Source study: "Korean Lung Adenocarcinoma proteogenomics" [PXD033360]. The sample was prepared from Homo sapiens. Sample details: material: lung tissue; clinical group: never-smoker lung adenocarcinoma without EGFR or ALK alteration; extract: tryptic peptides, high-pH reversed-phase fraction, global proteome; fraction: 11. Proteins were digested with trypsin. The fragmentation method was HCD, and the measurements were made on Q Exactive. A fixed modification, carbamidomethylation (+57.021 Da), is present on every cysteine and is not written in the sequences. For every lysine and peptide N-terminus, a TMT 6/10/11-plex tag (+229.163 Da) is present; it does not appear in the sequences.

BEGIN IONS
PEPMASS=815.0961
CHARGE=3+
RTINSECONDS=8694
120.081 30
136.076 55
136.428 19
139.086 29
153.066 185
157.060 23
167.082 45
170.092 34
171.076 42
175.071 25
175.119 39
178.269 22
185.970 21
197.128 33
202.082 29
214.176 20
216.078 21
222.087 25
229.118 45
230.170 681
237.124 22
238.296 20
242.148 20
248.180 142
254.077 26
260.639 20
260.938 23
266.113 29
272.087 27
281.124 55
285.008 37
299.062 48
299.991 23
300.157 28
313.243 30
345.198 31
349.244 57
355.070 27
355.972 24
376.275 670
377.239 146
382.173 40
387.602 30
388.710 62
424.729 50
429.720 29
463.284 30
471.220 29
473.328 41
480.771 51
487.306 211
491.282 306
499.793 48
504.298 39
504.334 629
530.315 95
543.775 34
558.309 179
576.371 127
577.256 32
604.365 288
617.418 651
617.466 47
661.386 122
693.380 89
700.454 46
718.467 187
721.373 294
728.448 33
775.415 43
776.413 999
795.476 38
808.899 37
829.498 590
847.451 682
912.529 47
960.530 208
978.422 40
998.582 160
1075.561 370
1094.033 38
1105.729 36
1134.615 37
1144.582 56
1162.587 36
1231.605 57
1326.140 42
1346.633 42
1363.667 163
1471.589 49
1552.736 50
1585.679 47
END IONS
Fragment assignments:
y1 376.275
y2 504.334
y3 617.418
y4 718.467
b1 377.239
b2 491.282
b3 604.365
b4 661.386
b5 776.413
b6 847.451
b7 960.530
b8 1075.561
b9 1162.587
b11 1363.667
y2-NH3 487.306
y4-H2O 700.454
y5-NH3 829.498
b9-H2O 1144.582
b10-H2O 1231.605
b11-NH3 1346.633
a1 349.244
a2 463.284
a3 576.371
SS-H2O internal 157.060
SS internal 175.071
SN internal 202.082
LD internal 229.118
IQ internal 242.148
DAL internal 300.157
Imm-F 120.081
cleaved tag 230.170
Ranked matches: {"FNLGDALDSSNSM[Oxidation]QTIQK": 0.90}
Error: +8.1 ppm
Bond coverage: 14 of 17
Organism: Homo sapiens
Specificity: one end was not made by the enzyme